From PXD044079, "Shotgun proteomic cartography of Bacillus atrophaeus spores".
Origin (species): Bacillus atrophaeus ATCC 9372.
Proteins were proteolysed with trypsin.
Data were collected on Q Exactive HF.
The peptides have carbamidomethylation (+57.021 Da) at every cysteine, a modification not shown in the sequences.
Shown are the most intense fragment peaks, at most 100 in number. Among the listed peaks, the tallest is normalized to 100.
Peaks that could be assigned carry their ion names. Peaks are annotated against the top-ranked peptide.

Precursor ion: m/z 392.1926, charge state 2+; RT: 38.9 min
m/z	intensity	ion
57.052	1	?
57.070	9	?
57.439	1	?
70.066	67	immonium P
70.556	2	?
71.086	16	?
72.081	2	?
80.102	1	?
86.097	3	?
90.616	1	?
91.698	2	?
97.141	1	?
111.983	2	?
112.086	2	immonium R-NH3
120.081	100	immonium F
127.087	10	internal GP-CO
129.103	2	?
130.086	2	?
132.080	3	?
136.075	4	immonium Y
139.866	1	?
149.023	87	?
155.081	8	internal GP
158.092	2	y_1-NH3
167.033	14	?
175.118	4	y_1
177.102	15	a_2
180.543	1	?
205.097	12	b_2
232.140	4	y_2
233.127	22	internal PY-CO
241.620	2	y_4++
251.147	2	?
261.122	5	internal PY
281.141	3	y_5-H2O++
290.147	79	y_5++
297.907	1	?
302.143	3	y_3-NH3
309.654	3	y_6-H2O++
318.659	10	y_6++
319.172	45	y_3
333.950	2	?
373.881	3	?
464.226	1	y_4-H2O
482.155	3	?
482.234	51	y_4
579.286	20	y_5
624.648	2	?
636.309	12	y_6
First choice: FGPYSGR
Estimated probability: 99%
Other contenders: none
Mods: none; Formula: C36H50N10O10; Calculated monoisotopic mass: 782.3711 Da; Mass error: -0.6 ppm; Matched intensity: 75%; Bond coverage: 6 of 6; From protein: Spore copper-dependent laccase (Outer coat) (BATR1942_00660, A0ABN3Z8T9); Protein positions: 481-487; Observed mass: 782.371 Da; Residues the ladder does not order: none